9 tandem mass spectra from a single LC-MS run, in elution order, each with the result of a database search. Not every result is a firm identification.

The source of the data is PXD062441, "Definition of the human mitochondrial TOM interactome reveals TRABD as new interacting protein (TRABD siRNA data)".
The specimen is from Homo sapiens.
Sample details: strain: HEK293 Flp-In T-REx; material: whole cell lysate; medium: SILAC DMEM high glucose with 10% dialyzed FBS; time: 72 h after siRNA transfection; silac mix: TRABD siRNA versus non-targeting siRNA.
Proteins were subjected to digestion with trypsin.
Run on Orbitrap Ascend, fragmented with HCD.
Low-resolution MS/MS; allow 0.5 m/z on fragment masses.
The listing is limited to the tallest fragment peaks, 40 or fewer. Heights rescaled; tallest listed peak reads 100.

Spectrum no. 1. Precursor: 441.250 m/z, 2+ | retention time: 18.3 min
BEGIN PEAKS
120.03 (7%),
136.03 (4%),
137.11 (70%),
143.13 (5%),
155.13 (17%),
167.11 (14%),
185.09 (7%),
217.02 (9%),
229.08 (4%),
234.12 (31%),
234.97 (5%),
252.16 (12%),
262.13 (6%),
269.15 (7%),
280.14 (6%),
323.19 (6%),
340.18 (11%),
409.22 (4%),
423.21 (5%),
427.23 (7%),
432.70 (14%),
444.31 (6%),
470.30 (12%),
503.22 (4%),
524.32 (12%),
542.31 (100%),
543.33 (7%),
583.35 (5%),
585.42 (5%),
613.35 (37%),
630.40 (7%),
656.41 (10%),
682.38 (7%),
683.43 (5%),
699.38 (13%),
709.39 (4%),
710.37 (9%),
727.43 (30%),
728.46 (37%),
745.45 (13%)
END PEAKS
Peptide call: R[+10.0083]LFDANK[+8.0142]
Conf.: near certain, 99%
Not ruled out: none in contention
Peaks accounted for:
BEGIN PEAKS
120.03 (7%) immonium F,
136.03 (4%) ?,
137.11 (70%) y1-H2O+,
143.13 (5%) ?,
155.13 (17%) y1+,
167.11 (14%) ?,
185.09 (7%) ?,
217.02 (9%) ?,
229.08 (4%) ?,
234.12 (31%) ?,
234.97 (5%) ?,
252.16 (12%) a2+ or y2-NH3+,
262.13 (6%) b2-H2O+,
269.15 (7%) y2+,
280.14 (6%) b2+,
323.19 (6%) y3-NH3+,
340.18 (11%) y3+,
409.22 (4%) b3-H2O+,
423.21 (5%) ?,
427.23 (7%) b3+,
432.70 (14%) ?,
444.31 (6%) ?,
470.30 (12%) ?,
503.22 (4%) ?,
524.32 (12%) b4-H2O+,
542.31 (100%) b4+,
543.33 (7%) b4+ isotope,
583.35 (5%) ?,
585.42 (5%) ?,
613.35 (37%) b5+,
630.40 (7%) ?,
656.41 (10%) ?,
682.38 (7%) ?,
683.43 (5%) ?,
699.38 (13%) a6+,
709.39 (4%) b6-H2O+,
710.37 (9%) b6-NH3+,
727.43 (30%) b6+,
728.46 (37%) ?,
745.45 (13%) ?
END PEAKS

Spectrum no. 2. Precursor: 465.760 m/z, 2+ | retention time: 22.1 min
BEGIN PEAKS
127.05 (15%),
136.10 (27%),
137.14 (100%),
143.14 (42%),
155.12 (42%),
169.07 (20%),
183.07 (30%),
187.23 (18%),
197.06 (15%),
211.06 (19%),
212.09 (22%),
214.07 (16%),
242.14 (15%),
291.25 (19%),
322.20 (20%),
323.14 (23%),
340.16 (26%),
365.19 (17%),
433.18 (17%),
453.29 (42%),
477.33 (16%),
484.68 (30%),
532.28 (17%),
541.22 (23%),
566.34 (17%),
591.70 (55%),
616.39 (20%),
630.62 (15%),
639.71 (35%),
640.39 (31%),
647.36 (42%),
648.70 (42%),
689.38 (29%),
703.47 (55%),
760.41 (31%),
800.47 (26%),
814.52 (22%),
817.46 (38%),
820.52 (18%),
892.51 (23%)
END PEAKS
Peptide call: LNSYIQGK[+8.0142]
Conf.: near certain, 99%
Not ruled out: none in contention
Protein: Heme-binding protein 2 (HEBP2, Q9Y5Z4)
Protein positions: 69-76
Peaks accounted for:
BEGIN PEAKS
127.05 (15%) ?,
136.10 (27%) immonium Y,
137.14 (100%) y1-H2O+,
143.14 (42%) ?,
155.12 (42%) y1+,
169.07 (20%) ?,
183.07 (30%) ?,
187.23 (18%) ?,
197.06 (15%) ?,
211.06 (19%) b2-NH3+,
212.09 (22%) y2+,
214.07 (16%) ?,
242.14 (15%) ?,
291.25 (19%) ?,
322.20 (20%) y3-H2O+,
323.14 (23%) y3-NH3+,
340.16 (26%) y3+,
365.19 (17%) ?,
433.18 (17%) ?,
453.29 (42%) y4+,
477.33 (16%) ?,
484.68 (30%) ?,
532.28 (17%) ?,
541.22 (23%) ?,
566.34 (17%) ?,
591.70 (55%) ?,
616.39 (20%) y5+,
630.62 (15%) ?,
639.71 (35%) ?,
640.39 (31%) ?,
647.36 (42%) ?,
648.70 (42%) ?,
689.38 (29%) ?,
703.47 (55%) y6+,
760.41 (31%) ?,
800.47 (26%) ?,
814.52 (22%) ?,
817.46 (38%) y7+,
820.52 (18%) ?,
892.51 (23%) ?
END PEAKS

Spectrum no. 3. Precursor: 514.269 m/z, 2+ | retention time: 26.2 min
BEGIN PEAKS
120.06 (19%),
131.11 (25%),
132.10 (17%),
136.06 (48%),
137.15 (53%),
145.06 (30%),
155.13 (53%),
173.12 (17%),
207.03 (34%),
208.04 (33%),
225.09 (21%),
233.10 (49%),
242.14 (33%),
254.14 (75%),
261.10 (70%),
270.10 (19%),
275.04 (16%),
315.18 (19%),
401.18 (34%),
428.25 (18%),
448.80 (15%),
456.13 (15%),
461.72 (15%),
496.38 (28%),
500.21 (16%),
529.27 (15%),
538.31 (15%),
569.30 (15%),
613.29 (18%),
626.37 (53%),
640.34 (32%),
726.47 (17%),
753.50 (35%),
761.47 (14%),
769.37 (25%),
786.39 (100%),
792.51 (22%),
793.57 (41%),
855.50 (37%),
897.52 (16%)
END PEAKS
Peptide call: TAELLNAC[+57.0215]K[+8.0142]
Conf.: near certain, 99%
Not ruled out: none in contention
Protein: Aspartate--tRNA ligase, mitochondrial (DARS2, Q6PI48)
Protein positions: 145-153
Peaks accounted for:
BEGIN PEAKS
120.06 (19%) ?,
131.11 (25%) ?,
132.10 (17%) ?,
136.06 (48%) ?,
137.15 (53%) y1-H2O+,
145.06 (30%) a2+,
155.13 (53%) y1+,
173.12 (17%) b2+,
207.03 (34%) ?,
208.04 (33%) ?,
225.09 (21%) ?,
233.10 (49%) ?,
242.14 (33%) ?,
254.14 (75%) ?,
261.10 (70%) ?,
270.10 (19%) ?,
275.04 (16%) ?,
315.18 (19%) y2+,
401.18 (34%) ?,
428.25 (18%) y7++,
448.80 (15%) ?,
456.13 (15%) ?,
461.72 (15%) ?,
496.38 (28%) ?,
500.21 (16%) y4+,
529.27 (15%) ?,
538.31 (15%) ?,
569.30 (15%) ?,
613.29 (18%) y5+,
626.37 (53%) ?,
640.34 (32%) ?,
726.47 (17%) y6+,
753.50 (35%) ?,
761.47 (14%) ?,
769.37 (25%) ?,
786.39 (100%) ?,
792.51 (22%) ?,
793.57 (41%) ?,
855.50 (37%) y7+,
897.52 (16%) ?
END PEAKS

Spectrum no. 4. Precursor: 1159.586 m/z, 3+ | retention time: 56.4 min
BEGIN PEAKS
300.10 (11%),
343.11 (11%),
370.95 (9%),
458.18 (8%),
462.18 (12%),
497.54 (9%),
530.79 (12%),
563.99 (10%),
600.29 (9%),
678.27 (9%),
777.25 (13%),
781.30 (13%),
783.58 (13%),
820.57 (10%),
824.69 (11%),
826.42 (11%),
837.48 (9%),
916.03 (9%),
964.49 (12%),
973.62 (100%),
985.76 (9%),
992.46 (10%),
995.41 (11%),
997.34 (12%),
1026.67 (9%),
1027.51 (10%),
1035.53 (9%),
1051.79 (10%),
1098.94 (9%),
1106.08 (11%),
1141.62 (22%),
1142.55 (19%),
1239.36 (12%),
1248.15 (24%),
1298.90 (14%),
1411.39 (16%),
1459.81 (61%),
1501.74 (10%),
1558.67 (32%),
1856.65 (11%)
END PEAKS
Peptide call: TASTPTPPQTGGGLEPQANGETPQVAVIVR[+10.0083]PDDR[+10.0083]
Conf.: very likely, 90%
Not ruled out: none in contention
Protein: Eukaryotic translation initiation factor 4 gamma 1 (EIF4G1, Q04637)
Protein positions: 202-235
Peaks accounted for:
BEGIN PEAKS
300.10 (11%) y2+,
343.11 (11%) b4-H2O+,
370.95 (9%) ?,
458.18 (8%) b5+,
462.18 (12%) ?,
497.54 (9%) ?,
530.79 (12%) y9++,
563.99 (10%) ?,
600.29 (9%) ?,
678.27 (9%) y5+,
777.25 (13%) y6+,
781.30 (13%) ?,
783.58 (13%) ?,
820.57 (10%) ?,
824.69 (11%) ?,
826.42 (11%) ?,
837.48 (9%) b18-H2O++,
916.03 (9%) ?,
964.49 (12%) b10-H2O+,
973.62 (100%) y28+++,
985.76 (9%) ?,
992.46 (10%) ?,
995.41 (11%) ?,
997.34 (12%) ?,
1026.67 (9%) ?,
1027.51 (10%) ?,
1035.53 (9%) ?,
1051.79 (10%) ?,
1098.94 (9%) ?,
1106.08 (11%) y20++,
1141.62 (22%) y10-H2O+,
1142.55 (19%) y10-H2O+ isotope,
1239.36 (12%) ?,
1248.15 (24%) y24++,
1298.90 (14%) y25++,
1411.39 (16%) y27++,
1459.81 (61%) y28++,
1501.74 (10%) y29-NH3++ or y29-H2O++,
1558.67 (32%) y30++,
1856.65 (11%) y17+
END PEAKS

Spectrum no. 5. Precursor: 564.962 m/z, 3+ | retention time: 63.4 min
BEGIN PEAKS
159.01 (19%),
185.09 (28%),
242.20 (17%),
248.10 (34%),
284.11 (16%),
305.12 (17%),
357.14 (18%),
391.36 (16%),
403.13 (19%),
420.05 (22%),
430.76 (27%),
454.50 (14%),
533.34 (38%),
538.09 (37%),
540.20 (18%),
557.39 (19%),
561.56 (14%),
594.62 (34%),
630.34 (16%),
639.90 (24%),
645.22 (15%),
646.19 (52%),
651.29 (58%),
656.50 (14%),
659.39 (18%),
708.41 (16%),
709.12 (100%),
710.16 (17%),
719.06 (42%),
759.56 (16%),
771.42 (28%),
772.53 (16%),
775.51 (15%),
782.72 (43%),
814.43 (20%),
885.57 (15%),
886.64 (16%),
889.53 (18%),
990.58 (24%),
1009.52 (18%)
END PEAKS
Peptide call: [+57.0215]-VFVHYTGWLLDGTK
Conf.: likely, 65%
Not ruled out: VFVH[+57.0215]YTGWLLDGTK (long shot, 10%); another sequence or form (long shot, 25%)
Peaks accounted for for the leading candidate:
BEGIN PEAKS
159.01 (19%) immonium W,
185.09 (28%) ?,
242.20 (17%) ?,
248.10 (34%) y2+,
284.11 (16%) ?,
305.12 (17%) y3+,
357.14 (18%) ?,
391.36 (16%) ?,
403.13 (19%) b3+ or y4-NH3+,
420.05 (22%) y4+,
430.76 (27%) ?,
454.50 (14%) ?,
533.34 (38%) y5+,
538.09 (37%) ?,
540.20 (18%) b4+,
557.39 (19%) ?,
561.56 (14%) ?,
594.62 (34%) ?,
630.34 (16%) ?,
639.90 (24%) ?,
645.22 (15%) ?,
646.19 (52%) y6+,
651.29 (58%) ?,
656.50 (14%) ?,
659.39 (18%) ?,
708.41 (16%) ?,
709.12 (100%) ?,
710.16 (17%) ?,
719.06 (42%) ?,
759.56 (16%) ?,
771.42 (28%) ?,
772.53 (16%) ?,
775.51 (15%) ?,
782.72 (43%) ?,
814.43 (20%) ?,
885.57 (15%) ?,
886.64 (16%) ?,
889.53 (18%) y8+,
990.58 (24%) y9+,
1009.52 (18%) ?
END PEAKS

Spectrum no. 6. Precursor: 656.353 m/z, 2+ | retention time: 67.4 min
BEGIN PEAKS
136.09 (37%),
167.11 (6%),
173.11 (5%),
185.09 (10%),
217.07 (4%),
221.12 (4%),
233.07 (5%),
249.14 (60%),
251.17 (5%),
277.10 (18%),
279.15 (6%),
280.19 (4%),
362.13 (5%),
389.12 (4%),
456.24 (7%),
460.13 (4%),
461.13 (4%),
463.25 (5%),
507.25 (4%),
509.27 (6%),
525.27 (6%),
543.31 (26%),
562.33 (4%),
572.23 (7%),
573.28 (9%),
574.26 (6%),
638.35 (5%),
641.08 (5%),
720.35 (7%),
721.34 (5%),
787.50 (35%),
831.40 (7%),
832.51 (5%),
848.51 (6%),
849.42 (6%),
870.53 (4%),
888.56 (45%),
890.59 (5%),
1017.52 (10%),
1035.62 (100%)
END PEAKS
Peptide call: YIFTMLSSLAR[+10.0083]
Conf.: near certain, 99%
Not ruled out: none in contention
Protein: DNA topoisomerase 2-alpha (TOP2A, P11388)
Protein positions: 805-815
Peaks accounted for:
BEGIN PEAKS
136.09 (37%) ?,
167.11 (6%) y1-H2O+,
173.11 (5%) ?,
185.09 (10%) y1+,
217.07 (4%) ?,
221.12 (4%) ?,
233.07 (5%) ?,
249.14 (60%) a2+,
251.17 (5%) ?,
277.10 (18%) b2+,
279.15 (6%) ?,
280.19 (4%) ?,
362.13 (5%) ?,
389.12 (4%) ?,
456.24 (7%) y4+,
460.13 (4%) ?,
461.13 (4%) ?,
463.25 (5%) ?,
507.25 (4%) b4-H2O+,
509.27 (6%) ?,
525.27 (6%) ?,
543.31 (26%) y5+,
562.33 (4%) ?,
572.23 (7%) ?,
573.28 (9%) ?,
574.26 (6%) ?,
638.35 (5%) ?,
641.08 (5%) ?,
720.35 (7%) ?,
721.34 (5%) ?,
787.50 (35%) y7+,
831.40 (7%) ?,
832.51 (5%) ?,
848.51 (6%) ?,
849.42 (6%) ?,
870.53 (4%) y8-H2O+,
888.56 (45%) y8+,
890.59 (5%) ?,
1017.52 (10%) y9-H2O+,
1035.62 (100%) y9+
END PEAKS

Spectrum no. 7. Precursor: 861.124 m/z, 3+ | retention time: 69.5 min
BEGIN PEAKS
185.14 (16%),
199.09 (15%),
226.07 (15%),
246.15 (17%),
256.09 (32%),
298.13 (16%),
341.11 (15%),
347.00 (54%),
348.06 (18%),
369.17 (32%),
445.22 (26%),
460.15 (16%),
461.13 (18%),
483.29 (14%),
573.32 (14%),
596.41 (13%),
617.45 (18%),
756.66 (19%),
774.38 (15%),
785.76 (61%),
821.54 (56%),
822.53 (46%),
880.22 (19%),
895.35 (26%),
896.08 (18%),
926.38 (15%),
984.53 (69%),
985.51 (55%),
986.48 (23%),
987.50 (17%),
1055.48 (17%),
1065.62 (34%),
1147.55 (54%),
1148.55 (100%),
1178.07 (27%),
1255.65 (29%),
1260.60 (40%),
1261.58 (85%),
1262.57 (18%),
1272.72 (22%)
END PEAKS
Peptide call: LLPQGTVIFEDISIEHFEGTVTK[+8.0142]
Conf.: very likely, 90%
Not ruled out: none in contention
Protein: Cold shock domain-containing protein E1 (CSDE1, O75534)
Protein positions: 247-269
Peaks accounted for:
BEGIN PEAKS
185.14 (16%) ?,
199.09 (15%) a2+,
226.07 (15%) ?,
246.15 (17%) ?,
256.09 (32%) y2+,
298.13 (16%) ?,
341.11 (15%) ?,
347.00 (54%) ?,
348.06 (18%) ?,
369.17 (32%) ?,
445.22 (26%) ?,
460.15 (16%) ?,
461.13 (18%) ?,
483.29 (14%) ?,
573.32 (14%) ?,
596.41 (13%) ?,
617.45 (18%) ?,
756.66 (19%) ?,
774.38 (15%) ?,
785.76 (61%) y21+++,
821.54 (56%) ?,
822.53 (46%) ?,
880.22 (19%) y15++,
895.35 (26%) ?,
896.08 (18%) ?,
926.38 (15%) y8+,
984.53 (69%) ?,
985.51 (55%) ?,
986.48 (23%) ?,
987.50 (17%) ?,
1055.48 (17%) y9+,
1065.62 (34%) y19++,
1147.55 (54%) ?,
1148.55 (100%) ?,
1178.07 (27%) y21++,
1255.65 (29%) y11+,
1260.60 (40%) ?,
1261.58 (85%) ?,
1262.57 (18%) ?,
1272.72 (22%) ?
END PEAKS

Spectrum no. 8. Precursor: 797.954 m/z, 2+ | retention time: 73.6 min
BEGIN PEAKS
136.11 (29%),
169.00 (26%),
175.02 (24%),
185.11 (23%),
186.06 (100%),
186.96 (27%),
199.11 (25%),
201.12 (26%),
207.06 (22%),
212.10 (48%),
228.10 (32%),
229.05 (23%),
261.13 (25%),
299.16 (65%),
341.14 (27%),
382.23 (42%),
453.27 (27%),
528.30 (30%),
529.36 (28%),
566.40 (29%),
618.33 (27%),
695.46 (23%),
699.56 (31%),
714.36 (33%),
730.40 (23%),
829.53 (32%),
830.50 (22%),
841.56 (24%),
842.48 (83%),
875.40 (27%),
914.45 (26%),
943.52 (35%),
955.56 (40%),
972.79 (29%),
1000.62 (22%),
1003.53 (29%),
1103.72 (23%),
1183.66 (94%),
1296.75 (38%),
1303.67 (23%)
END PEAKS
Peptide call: ANLINNIFELAGLGK[+8.0142]
Conf.: near certain, 99%
Not ruled out: none in contention
Protein: Leucyl-cystinyl aminopeptidase (LNPEP, Q9UIQ6)
Protein positions: 729-743
Peaks accounted for:
BEGIN PEAKS
136.11 (29%) ?,
169.00 (26%) b2-NH3+,
175.02 (24%) ?,
185.11 (23%) ?,
186.06 (100%) b2+,
186.96 (27%) ?,
199.11 (25%) ?,
201.12 (26%) ?,
207.06 (22%) ?,
212.10 (48%) y2+,
228.10 (32%) ?,
229.05 (23%) ?,
261.13 (25%) ?,
299.16 (65%) b3+,
341.14 (27%) ?,
382.23 (42%) y4+,
453.27 (27%) y5+,
528.30 (30%) ?,
529.36 (28%) ?,
566.40 (29%) y6+,
618.33 (27%) ?,
695.46 (23%) y7+,
699.56 (31%) ?,
714.36 (33%) ?,
730.40 (23%) ?,
829.53 (32%) ?,
830.50 (22%) ?,
841.56 (24%) ?,
842.48 (83%) y8+,
875.40 (27%) ?,
914.45 (26%) ?,
943.52 (35%) ?,
955.56 (40%) y9+,
972.79 (29%) ?,
1000.62 (22%) ?,
1003.53 (29%) ?,
1103.72 (23%) ?,
1183.66 (94%) y11+,
1296.75 (38%) y12+,
1303.67 (23%) ?
END PEAKS

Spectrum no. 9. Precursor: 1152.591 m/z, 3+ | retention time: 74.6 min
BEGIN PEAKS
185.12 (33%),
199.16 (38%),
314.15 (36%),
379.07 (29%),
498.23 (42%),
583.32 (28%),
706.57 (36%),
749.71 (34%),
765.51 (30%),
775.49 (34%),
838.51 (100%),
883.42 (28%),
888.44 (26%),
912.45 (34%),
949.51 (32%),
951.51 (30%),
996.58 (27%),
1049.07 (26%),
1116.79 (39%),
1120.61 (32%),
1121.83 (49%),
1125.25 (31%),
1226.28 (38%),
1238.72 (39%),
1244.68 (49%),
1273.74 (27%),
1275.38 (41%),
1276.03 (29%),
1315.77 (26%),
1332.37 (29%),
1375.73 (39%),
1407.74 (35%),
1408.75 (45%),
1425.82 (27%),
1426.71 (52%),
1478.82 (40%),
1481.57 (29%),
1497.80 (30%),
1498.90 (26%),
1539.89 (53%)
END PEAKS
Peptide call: LLSYQTSLVSDGETWHVMGISSLLPSLEAWK[+8.0142]
Conf.: very likely, 90%
Not ruled out: none in contention
Protein: D-3-phosphoglycerate dehydrogenase (PHGDH, O43175)
Protein positions: 492-522
Peaks accounted for:
BEGIN PEAKS
185.12 (33%) ?,
199.16 (38%) a2+,
314.15 (36%) b3+,
379.07 (29%) ?,
498.23 (42%) ?,
583.32 (28%) ?,
706.57 (36%) b6+,
749.71 (34%) ?,
765.51 (30%) a7+,
775.49 (34%) b7-H2O+,
838.51 (100%) y7+,
883.42 (28%) ?,
888.44 (26%) y16++ or b8-H2O+,
912.45 (34%) ?,
949.51 (32%) ?,
951.51 (30%) y8+,
996.58 (27%) ?,
1049.07 (26%) ?,
1116.79 (39%) ?,
1120.61 (32%) ?,
1121.83 (49%) ?,
1125.25 (31%) y20++,
1226.28 (38%) y22++,
1238.72 (39%) y11+,
1244.68 (49%) ?,
1273.74 (27%) ?,
1275.38 (41%) y23++,
1276.03 (29%) ?,
1315.77 (26%) ?,
1332.37 (29%) y24++,
1375.73 (39%) y25++,
1407.74 (35%) ?,
1408.75 (45%) y13+,
1425.82 (27%) ?,
1426.71 (52%) y26++,
1478.82 (40%) ?,
1481.57 (29%) y27-H2O++,
1497.80 (30%) ?,
1498.90 (26%) ?,
1539.89 (53%) y14+
END PEAKS